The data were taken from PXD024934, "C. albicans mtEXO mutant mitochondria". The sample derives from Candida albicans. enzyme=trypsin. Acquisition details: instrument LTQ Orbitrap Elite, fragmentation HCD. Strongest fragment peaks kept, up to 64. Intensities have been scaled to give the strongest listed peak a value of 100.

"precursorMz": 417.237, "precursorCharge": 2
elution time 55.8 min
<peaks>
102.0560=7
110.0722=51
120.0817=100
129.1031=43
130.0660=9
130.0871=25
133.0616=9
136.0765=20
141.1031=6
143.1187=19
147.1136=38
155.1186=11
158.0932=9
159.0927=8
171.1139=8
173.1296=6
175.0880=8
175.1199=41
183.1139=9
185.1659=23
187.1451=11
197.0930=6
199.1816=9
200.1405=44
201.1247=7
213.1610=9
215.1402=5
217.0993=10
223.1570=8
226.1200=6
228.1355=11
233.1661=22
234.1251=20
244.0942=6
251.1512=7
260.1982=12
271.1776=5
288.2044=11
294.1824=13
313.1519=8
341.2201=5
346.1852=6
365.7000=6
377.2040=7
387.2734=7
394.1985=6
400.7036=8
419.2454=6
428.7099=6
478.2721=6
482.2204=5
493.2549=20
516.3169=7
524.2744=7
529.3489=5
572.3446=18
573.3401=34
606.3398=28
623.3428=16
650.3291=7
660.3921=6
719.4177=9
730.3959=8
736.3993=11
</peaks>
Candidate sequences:
- NIIFGNR 0.99
Mods: none | Share of listed intensity explained: 30% | Backbone bonds with an ion: 5 of 6 | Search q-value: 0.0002 | Source protein: Autophagy-related protein 33 (CAALFM_C210170CA, A0A1D8PIN1)
Peak labels: Imm-F 120.0817, y1-NH3 158.0932, y1 175.1199, a2 200.1405, b2 228.1355, b3 341.2201, y3 346.1852, y4 493.2549, y5 606.3398, y6 719.4177